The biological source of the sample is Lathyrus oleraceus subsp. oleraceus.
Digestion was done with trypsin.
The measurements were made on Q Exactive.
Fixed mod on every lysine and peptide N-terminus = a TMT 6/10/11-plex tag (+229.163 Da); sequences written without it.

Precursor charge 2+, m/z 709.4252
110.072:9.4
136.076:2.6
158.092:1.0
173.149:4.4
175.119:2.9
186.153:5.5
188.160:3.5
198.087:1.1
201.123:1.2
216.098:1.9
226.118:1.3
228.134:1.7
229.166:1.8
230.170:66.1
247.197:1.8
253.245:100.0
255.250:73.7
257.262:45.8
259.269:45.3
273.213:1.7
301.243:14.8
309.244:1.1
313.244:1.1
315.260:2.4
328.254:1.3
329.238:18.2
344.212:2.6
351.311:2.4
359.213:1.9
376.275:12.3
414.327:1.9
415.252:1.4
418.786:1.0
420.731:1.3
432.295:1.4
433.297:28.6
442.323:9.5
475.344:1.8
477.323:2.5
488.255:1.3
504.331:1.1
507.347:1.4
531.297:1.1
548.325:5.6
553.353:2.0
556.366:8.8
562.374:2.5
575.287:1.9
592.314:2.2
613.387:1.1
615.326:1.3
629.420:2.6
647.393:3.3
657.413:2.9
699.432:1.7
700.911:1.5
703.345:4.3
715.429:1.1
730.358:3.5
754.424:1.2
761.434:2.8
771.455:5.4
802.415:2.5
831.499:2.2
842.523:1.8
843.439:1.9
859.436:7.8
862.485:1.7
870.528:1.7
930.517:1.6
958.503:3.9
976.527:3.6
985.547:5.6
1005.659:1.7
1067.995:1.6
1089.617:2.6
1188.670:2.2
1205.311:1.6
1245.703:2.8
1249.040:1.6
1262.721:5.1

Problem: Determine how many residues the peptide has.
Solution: Its length is 9 residues.

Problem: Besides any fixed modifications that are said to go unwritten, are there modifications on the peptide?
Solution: No.

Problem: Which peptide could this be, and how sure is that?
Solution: {"VLNTNVDGK": "99%"}

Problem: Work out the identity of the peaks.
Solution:
cleaved tag: 230.170
a(1): 301.243
b(1): 329.238
y(1): 376.275
a(2): 414.327
y(2): 433.297
b(2): 442.323
y(3)-NH3: 531.297
y(3): 548.325
b(3): 556.366
a(4): 629.420
y(4): 647.393
b(4): 657.413
p-NH3++: 700.911
b(5)-NH3: 754.424
y(5): 761.434
b(5): 771.455
y(6): 862.485
b(6): 870.528
y(7): 976.527
b(7): 985.547
y(8): 1089.617